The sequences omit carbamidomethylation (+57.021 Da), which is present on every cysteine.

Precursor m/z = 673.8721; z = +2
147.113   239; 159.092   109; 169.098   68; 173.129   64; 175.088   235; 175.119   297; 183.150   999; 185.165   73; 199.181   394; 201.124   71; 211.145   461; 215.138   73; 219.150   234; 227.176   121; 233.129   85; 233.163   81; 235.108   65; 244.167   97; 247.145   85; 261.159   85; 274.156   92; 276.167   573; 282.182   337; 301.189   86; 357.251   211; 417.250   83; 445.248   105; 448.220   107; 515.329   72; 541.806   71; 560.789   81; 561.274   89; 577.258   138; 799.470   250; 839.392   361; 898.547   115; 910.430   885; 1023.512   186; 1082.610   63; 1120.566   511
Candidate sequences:
* IIPIAYVEGDTR 99%
Modifications: none
Formula: C61H99N15O19
Mass error: +4.1 ppm
Share of listed intensity explained: 67%
Bonds covered: 8 of 11
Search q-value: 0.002
Neutral mass: 1345.730 Da
Fragment matches: 175.12 [y1], 276.17 [y2], 448.22 [y4], 577.26 [y5], 839.39 [y7], 910.43 [y8], 1023.51 [y9], 1120.57 [y10], 560.79 [y10^2], 227.18 [b2], 199.18 [a2], 183.15 [internal IP-CO], 211.15 [internal IP], 235.11 [internal AY], 282.18 [internal PIA], 445.25 [internal PIAY]

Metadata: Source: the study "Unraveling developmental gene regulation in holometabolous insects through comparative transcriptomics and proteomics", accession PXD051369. The origin of the sample is Bombyx mori. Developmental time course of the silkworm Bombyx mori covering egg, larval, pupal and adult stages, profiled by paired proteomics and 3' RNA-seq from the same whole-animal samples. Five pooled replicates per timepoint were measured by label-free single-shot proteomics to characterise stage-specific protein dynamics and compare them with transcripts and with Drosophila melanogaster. The sample: material: whole animal; time: pupa, day 3 post-pupation; stage: pupa. Digestion protease: trypsin. How were the spectra acquired? On Orbitrap Exploris 480, using HCD.